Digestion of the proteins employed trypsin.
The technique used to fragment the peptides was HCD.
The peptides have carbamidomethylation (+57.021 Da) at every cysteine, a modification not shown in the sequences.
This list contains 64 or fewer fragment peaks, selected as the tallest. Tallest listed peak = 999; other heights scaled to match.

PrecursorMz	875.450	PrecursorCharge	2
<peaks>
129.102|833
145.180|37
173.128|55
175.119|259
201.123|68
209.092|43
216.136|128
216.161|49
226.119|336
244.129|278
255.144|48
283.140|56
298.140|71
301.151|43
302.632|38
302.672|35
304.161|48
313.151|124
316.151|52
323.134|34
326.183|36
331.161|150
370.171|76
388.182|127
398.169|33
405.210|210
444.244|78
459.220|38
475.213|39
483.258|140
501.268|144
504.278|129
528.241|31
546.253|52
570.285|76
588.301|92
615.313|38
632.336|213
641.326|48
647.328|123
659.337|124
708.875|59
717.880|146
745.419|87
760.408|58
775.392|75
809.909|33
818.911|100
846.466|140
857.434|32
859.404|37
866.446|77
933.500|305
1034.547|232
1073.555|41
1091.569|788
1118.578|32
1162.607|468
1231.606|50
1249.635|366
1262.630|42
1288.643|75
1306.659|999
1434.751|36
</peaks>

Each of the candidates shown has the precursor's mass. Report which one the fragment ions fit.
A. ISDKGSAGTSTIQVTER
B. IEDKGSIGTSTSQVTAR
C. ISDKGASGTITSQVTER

A, i.e. ISDKGSAGTSTIQVTER. In terms of matched b and y ions, the counts are 24 for A, 2 for B and 20 for C.

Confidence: 99%
Matched peaks: 1306.66 (y13) | 1091.57 (y10) | 1162.61 (y11) | 1249.64 (y12) | 933.50 (y8) | 244.13 (int DK) | 175.12 (y1) | 1034.55 (y9) | 632.34 (y5) | 405.21 (y3) | 331.16 (int SDK) | 717.88 (y14^2) | 501.27 (b5) | 483.26 (b5-18) | 846.47 (y7) | 504.28 (y4) | 216.14 (int DK-28) | 388.18 (y3-17) | 313.15 (int SDK-18) | 659.34 (b7) | 818.91 (y16^2) | 588.30 (b6) | 745.42 (y6) | 444.24 (b4) | 866.45 (precursor-18^2) | 570.29 (b6-18) | 775.39 (y15^2) | 1288.64 (y13-18) | 298.14 (b3-18) | 201.12 (b2) | 708.88 (y14-18^2) | 173.13 (a2) | 316.15 (b3) | 304.16 (y2) | 641.33 (b7-18) | 301.15 (int DKG) | 1073.56 (y10-18) | 615.31 (y5-17) | 1434.75 (y14) | 809.91 (y16-18^2) | 1118.58 (b12)